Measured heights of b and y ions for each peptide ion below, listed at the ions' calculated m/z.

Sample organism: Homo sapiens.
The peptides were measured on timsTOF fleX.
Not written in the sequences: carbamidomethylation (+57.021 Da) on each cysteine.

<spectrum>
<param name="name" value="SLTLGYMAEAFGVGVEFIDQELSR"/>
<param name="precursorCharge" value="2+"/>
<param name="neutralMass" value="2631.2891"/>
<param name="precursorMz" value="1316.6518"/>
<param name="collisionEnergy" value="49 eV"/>
<mz>1037.497 966.460 837.417 1007.516 1136.558</mz>
<intensity>100 65 61 52 32</intensity>
<ann>"b10+" "b9+" "b8+" "y8+" "y9+"</ann>
</spectrum>

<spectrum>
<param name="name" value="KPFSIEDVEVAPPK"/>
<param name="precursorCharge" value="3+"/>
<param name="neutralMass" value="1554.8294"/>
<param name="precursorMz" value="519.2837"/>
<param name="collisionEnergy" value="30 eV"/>
<mz>1045.520 983.504 916.477 640.366 854.462</mz>
<intensity>100 15 12 9 6</intensity>
<ann>"b9+" "y9+" "b8+" "y6+" "y8+"</ann>
</spectrum>

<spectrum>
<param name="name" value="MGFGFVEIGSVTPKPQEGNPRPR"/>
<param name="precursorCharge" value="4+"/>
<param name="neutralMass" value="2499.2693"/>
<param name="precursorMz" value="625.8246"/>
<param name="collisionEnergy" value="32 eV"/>
<mz>981.032 931.498 1083.077 774.400 931.461 988.483 639.296 866.976 810.434 1050.544</mz>
<intensity>100 89 80 73 71 57 54 35 30 28</intensity>
<ann>"y18++" "y17++" "y20++" "b15++" "b18++" "b19++" "b6+" "y16++" "y15++" "y9+"</ann>
</spectrum>

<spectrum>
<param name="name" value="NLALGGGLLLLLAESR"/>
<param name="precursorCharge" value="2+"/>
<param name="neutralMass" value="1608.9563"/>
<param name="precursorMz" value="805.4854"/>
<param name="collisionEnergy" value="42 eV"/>
<mz>1027.651 914.567 1198.715 922.572 1148.740 1382.837 1311.799 1141.694 696.404 1084.672 809.488 1035.656</mz>
<intensity>100 84 63 37 28 26 23 19 19 18 17 15</intensity>
<ann>"y9+" "y8+" "y12+" "b10+" "b12+" "y14+" "y13+" "y11+" "b8+" "y10+" "b9+" "b11+"</ann>
</spectrum>

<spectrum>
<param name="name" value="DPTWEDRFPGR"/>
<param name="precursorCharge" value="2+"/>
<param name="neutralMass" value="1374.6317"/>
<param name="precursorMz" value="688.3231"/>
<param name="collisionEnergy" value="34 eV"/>
<mz>1163.559 1047.453 1144.506 876.432 1062.512 900.385</mz>
<intensity>100 77 69 58 30 14</intensity>
<ann>"y9+" "b8+" "b9+" "y7+" "y8+" "b7+"</ann>
</spectrum>

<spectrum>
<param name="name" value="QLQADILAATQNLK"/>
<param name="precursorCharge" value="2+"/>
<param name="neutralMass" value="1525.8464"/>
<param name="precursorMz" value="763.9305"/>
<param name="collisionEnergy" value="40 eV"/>
<mz>858.504 1086.615 1157.652 971.588 924.515 853.478</mz>
<intensity>100 70 67 60 58 48</intensity>
<ann>"y8+" "y10+" "y11+" "y9+" "b9+" "b8+"</ann>
</spectrum>

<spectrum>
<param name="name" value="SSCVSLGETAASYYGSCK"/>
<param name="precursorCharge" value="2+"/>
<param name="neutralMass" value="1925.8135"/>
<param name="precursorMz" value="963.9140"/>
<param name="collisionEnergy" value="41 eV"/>
<mz>1293.542 935.393 434.170 1063.472 1006.430 1107.478 521.202 691.308 1236.520 864.356 992.435 1150.505 921.398</mz>
<intensity>100 90 85 82 77 76 73 65 58 53 47 19 18</intensity>
<ann>"y12+" "y8+" "b4+" "b11+" "y9+" "y10+" "b5+" "b7+" "y11+" "y7+" "b10+" "b12+" "b9+"</ann>
</spectrum>

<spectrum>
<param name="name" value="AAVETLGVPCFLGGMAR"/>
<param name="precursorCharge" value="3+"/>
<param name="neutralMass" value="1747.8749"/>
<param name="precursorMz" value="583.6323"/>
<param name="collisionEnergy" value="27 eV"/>
<mz>1008.475 839.426 911.423 998.498</mz>
<intensity>100 80 71 20</intensity>
<ann>"y9+" "y16++" "y8+" "b10+"</ann>
</spectrum>

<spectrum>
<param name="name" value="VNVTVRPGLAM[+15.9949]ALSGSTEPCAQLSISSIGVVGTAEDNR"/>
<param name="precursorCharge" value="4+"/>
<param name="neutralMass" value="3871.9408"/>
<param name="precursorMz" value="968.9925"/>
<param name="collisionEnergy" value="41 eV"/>
<mz>1017.496 1037.515 861.406 960.474 936.562</mz>
<intensity>100 92 62 17 16</intensity>
<ann>"y10+" "y20++" "y8+" "y9+" "b9+"</ann>
</spectrum>

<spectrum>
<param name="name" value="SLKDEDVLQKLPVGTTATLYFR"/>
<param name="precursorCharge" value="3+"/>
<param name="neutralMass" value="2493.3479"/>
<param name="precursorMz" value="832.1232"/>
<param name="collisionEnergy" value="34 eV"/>
<mz>1225.658 972.515 900.467 871.467 1029.536 1083.576 1087.091 1269.705 787.383 770.420 1028.526 1156.621 1026.062</mz>
<intensity>100 78 76 75 75 56 46 43 35 17 17 17 16</intensity>
<ann>"y11+" "y8+" "b8+" "y7+" "y9+" "y19++" "b20++" "b11+" "b7+" "y6+" "b9+" "b10+" "y18++"</ann>
</spectrum>

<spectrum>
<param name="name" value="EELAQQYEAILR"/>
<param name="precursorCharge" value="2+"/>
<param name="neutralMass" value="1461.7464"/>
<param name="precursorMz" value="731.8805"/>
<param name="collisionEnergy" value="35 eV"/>
<mz>1020.547 1091.584 892.489 991.437 862.394 1062.474 764.430 1175.558</mz>
<intensity>100 63 51 28 24 20 20 8</intensity>
<ann>"y8+" "y9+" "y7+" "b8+" "b7+" "b9+" "y6+" "b10+"</ann>
</spectrum>